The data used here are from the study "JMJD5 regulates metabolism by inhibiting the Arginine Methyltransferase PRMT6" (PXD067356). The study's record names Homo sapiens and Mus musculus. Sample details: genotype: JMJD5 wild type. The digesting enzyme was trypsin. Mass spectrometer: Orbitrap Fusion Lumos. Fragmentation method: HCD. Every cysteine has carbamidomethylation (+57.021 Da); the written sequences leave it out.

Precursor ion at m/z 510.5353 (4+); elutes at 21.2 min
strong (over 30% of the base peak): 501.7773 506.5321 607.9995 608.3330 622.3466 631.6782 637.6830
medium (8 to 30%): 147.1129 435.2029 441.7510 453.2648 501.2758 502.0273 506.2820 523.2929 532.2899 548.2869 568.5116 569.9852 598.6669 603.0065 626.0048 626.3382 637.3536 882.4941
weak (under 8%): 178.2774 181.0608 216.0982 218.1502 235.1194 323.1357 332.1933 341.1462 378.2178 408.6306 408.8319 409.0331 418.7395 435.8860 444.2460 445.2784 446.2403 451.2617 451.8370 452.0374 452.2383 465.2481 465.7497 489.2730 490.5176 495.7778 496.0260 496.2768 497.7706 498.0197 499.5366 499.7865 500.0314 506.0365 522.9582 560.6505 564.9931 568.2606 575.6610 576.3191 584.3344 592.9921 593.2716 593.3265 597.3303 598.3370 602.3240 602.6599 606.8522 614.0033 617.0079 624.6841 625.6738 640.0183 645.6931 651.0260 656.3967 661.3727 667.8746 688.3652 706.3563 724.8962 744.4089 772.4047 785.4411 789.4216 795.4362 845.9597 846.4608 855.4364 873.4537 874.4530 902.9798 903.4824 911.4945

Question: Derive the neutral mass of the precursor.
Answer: 2038.112 Da, found by subtracting 1.00728 from the m/z and multiplying the difference by 4.

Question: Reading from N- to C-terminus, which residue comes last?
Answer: Lysine (K).

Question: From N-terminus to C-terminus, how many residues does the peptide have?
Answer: Residues: 17.

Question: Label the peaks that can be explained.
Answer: y1 (147.1129), b2 (216.0982), y2 (218.1502), y3 (332.1933), b6++ (378.2178), y4 (445.2784), b11+++ (451.2617), b12+++ (489.2730), parent-H2O++++ (506.0365), parent-NH3++++ (506.2820), parent-NH3++++ 13C (506.5321), b13+++ (532.2899), b14+++ (569.9852), b10++ (598.3370), b15+++ (607.9995), b15+++ 13C (608.3330), b16+++ (631.6782), b11-NH3++ (667.8746), y6 (688.3652), b12-NH3++ (724.8962), b13-NH3++ (789.4216), b14-NH3++ (845.9597), b14-NH3++ 13C (846.4608), b15-NH3++ (902.9798), b15-NH3++ 13C (903.4824), b15++ (911.4945)

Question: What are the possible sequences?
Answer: SQNLRRLQAQRNELNAK (confidence 95%)
Probably mixed in: HPEVLPAEK/2 at m/z 510.28, with b2 (235.1194), y4 (444.2460), b5 (576.3191), y6 (656.3967), b7 (744.4089), y7 (785.4411), b8 (873.4537), y8 (882.4941)